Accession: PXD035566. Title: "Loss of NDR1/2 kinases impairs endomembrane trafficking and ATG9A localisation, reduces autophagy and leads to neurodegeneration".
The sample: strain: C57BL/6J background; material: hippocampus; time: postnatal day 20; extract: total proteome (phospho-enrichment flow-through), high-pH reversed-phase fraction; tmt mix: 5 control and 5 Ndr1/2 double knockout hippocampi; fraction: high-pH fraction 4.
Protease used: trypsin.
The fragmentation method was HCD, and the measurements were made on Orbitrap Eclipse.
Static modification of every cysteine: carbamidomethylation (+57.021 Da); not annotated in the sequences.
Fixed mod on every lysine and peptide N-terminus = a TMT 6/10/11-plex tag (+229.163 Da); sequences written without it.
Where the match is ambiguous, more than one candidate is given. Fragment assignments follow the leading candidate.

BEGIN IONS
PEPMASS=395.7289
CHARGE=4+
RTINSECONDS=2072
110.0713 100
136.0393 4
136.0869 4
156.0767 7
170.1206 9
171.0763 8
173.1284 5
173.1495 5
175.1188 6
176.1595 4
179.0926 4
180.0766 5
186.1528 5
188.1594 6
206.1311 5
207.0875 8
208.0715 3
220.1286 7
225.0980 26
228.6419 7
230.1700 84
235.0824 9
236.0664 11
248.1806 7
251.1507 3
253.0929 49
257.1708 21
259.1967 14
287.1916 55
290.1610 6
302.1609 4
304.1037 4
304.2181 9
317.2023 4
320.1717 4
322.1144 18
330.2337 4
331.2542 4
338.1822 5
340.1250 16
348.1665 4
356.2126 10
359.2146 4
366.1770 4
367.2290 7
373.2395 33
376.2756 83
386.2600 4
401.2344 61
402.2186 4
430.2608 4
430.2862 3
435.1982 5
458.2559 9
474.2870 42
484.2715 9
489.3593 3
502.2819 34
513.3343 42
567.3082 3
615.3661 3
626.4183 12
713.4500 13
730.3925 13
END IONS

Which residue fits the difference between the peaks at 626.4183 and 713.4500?
Measured gap 87.0317 versus residue mass 87.0320: a match to serine (S).

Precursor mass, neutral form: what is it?
1578.886 Da [(m/z − 1.00728) × 4].

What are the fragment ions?
376.2756,y1 +K
513.3343,y2 +H
257.1708,y2++
626.4183,y3 +L
713.4500,y4 +S
287.1916,b1 +G
401.2344,b2 +N
502.2819,b3 +T
615.3661,b4 +L
730.3925,b5 +D
484.2715,b3-H2O
259.1967,a1
373.2395,a2
474.2870,a3
207.0875,internal HS-H2O
225.0980,internal HS
251.1507,internal LH
253.0929,internal DH
320.1717,internal HSL-H2O
322.1144,internal DHS-H2O
338.1822,internal HSL
340.1250,internal DHS
366.1770,internal LDH
110.0713,imm H
230.1700,cleaved tag

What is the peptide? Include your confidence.
GNTLDHSLHK, 99%

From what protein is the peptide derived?
Dedicator of cytokinesis protein 9 (Dock9, Q8BIK4), residues 1224 to 1233.

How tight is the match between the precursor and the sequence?
Using the theoretical m/z of 395.7294, one obtains an error of -1.2 ppm.

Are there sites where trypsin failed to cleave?
No.